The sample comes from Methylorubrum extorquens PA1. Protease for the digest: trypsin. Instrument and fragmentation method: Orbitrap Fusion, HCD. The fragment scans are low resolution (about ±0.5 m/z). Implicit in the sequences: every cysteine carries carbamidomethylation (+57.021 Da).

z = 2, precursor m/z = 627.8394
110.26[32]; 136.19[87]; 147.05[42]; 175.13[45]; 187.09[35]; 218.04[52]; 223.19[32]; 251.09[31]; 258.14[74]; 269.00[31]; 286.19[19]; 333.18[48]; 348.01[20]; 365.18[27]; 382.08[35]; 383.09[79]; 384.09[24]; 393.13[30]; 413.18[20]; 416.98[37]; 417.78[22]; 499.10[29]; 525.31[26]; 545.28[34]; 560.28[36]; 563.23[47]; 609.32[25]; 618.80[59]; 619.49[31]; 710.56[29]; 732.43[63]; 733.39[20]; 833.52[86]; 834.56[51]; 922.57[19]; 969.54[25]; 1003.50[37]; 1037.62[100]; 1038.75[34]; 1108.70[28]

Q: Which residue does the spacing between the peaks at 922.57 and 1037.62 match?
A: The peaks are 115.05 apart, matching aspartate (D) with residue mass 115.03.

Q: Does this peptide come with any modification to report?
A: No reportable modification.

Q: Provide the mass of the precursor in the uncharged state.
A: Take the m/z, subtract 1.00728, multiply what remains by 2, and you get 1253.664 Da.

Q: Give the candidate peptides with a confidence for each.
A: ERPLLTPDDAK
Estimated probability: 99%

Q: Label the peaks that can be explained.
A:
147.05  y1+
218.04  y2+
333.18  y3+
545.28  y5+
969.54  y9+
563.23  y10++
286.19  b2+
383.09  b3+
609.32  b5+
710.56  b6+
922.57  b8+
1037.62  b9+
365.18  b3-H2O+
258.14  a2+
1108.70  b10+ or y10-NH3+
618.80  p-H2O++
384.09  b3+ isotope
1038.75  b9+ isotope

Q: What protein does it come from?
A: C4-dicarboxylate ABC transporter (dctP, A0A1S1P477), residues 162 to 172.

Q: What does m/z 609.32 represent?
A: m/z 609.32 is assigned as b5+, that is, the first 5 residues (ERPLL), charge 1+.